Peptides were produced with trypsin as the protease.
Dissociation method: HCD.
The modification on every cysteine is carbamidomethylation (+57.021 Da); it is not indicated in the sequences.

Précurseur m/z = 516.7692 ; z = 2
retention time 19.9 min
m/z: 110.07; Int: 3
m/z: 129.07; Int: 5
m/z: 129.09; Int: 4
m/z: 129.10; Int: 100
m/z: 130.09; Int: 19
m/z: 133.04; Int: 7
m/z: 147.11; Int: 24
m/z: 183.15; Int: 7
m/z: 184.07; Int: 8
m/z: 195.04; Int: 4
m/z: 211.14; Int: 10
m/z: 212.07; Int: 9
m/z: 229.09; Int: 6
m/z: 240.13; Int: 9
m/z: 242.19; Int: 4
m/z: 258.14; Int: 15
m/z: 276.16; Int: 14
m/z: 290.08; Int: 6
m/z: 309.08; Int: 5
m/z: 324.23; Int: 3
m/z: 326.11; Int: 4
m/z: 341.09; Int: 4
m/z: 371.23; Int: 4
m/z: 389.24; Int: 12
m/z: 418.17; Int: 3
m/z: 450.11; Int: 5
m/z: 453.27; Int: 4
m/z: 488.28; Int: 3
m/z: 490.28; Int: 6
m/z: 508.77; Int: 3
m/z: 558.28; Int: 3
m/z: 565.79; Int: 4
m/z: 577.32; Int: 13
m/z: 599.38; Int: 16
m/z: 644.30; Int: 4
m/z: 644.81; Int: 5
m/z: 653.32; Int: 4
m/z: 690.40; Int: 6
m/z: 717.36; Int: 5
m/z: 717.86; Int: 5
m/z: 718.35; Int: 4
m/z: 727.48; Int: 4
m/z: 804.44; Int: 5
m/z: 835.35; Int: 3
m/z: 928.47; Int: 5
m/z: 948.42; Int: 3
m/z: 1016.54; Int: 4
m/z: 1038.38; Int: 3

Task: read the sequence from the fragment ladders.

Since the precursor at m/z 516.7692 has charge 2+, its neutral mass is 1031.524 Da.

y ladder, starting at 19.018 for water plus a proton, read from the C-terminus:
y1 147.11: +128.09 = K
y2 276.16: +129.05 = E
y3 389.24: +113.08 = L/I
y4 490.28: +101.04 = T
y5 577.32: +87.04 = S
y6 690.40: +113.08 = L/I
y7 804.44: +114.04 = N
Step from the final y ion to the whole peptide (MH+): 228.09 = a mass that would fit D + L/I, or E + V, or M + P, or N + N

b ladder from the N-terminus, baseline proton = 1.007:
b2 229.09: +228.08 = a mass that would fit M + P, or N + N
b? 644.30: +415.21 = a gap (residues unknown)
What remains between the final b ion and the whole peptide (MH+, less water)? 370.22 = a gap (residues unknown)

Result: [228.08]NLSTLEK, incomplete where a mass is shown. L = Leu or Ile.

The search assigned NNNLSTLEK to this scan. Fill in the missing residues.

228.08 Da is NN, whose residues add up to 228.086.
Its calculated mass is 1031.525 Da, and the precursor gives 1031.524.

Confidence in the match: very strong
Fragment annotation:
129.10,y1-H2O+
130.09,y1-NH3+
147.11,y1+
212.07,b2-NH3+
229.09,b2+
258.14,y2-H2O+
276.16,y2+
326.11,b3-NH3+
371.23,y3-H2O+
389.24,y3+
490.28,y4+
577.32,y5+
644.30,b6+
690.40,y6+
804.44,y7+